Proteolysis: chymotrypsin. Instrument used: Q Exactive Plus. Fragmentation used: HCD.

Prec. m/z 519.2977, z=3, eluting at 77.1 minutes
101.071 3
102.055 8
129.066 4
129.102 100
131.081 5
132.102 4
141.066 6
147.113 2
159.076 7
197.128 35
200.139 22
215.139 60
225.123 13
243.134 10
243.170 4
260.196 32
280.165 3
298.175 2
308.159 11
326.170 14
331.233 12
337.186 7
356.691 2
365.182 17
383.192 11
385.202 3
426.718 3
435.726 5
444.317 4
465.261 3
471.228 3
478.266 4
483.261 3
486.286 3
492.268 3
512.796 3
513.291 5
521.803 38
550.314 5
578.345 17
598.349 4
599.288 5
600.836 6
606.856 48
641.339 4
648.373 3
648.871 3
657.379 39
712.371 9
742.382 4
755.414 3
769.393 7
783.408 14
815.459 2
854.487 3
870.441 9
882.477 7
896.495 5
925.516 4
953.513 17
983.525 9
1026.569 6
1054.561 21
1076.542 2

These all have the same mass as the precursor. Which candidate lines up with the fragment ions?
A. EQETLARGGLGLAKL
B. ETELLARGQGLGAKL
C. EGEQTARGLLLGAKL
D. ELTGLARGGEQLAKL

D, sequence ELTGLARGGEQLAKL. Counting the matched b and y ions gives 4 for A, 3 for B, 3 for C and 11 for D.

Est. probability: 0.98
Identified fragments:
m/z 215.139: a2
m/z 606.856: y12 2+
m/z 657.379: y13 2+
m/z 521.803: y10 2+
m/z 260.196: y2
m/z 200.139: AK internal
m/z 578.345: y11 2+
m/z 326.170: b3-H2O
m/z 225.123: b2-H2O
m/z 331.233: y3
m/z 383.192: b4-H2O
m/z 243.134: b2
m/z 102.055: a1
m/z 159.076: TG internal
m/z 141.066: TG-H2O internal
m/z 513.291: prec-H2O 3+
m/z 131.081: TG-CO internal
m/z 444.317: y4
m/z 243.170: y2-NH3
m/z 132.102: y1
m/z 648.871: y13-NH3 2+
m/z 512.796: y10-H2O 2+
m/z 486.286: y9 2+
m/z 101.071: Q immonium
m/z 648.373: y13-H2O 2+
m/z 815.459: y8